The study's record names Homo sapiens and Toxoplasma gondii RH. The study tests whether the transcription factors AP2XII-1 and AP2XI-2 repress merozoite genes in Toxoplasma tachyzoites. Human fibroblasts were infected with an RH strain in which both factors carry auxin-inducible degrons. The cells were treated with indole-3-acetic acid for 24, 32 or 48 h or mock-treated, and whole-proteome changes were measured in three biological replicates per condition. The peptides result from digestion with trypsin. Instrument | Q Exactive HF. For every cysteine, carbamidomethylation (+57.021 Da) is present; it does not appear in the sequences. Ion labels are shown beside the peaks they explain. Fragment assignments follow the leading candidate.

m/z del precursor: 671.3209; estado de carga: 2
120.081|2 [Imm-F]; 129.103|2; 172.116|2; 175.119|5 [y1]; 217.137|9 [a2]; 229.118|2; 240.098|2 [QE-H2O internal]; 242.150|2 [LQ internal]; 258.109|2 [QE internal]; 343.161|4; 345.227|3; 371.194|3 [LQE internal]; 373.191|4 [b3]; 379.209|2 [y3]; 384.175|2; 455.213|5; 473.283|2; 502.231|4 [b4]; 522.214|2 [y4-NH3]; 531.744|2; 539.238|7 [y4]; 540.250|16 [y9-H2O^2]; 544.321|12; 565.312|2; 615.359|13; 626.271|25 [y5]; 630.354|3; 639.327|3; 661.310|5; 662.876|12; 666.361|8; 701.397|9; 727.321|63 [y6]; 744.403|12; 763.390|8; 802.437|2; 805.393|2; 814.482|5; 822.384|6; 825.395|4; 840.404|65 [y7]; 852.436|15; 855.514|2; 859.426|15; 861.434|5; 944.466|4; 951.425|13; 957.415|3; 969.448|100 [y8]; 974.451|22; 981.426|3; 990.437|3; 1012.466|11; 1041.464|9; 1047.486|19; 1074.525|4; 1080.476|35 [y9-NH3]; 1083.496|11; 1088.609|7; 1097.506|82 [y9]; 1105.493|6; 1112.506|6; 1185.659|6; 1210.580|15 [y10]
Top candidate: MLQELTSCGFR
How sure: near certain, 99%
PTMs: only the fixed ones
Chemical formula: C56H92N16O18S2
Precursor mass error: +4.1 ppm
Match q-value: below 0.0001
Measured neutral mass: 1340.627 Da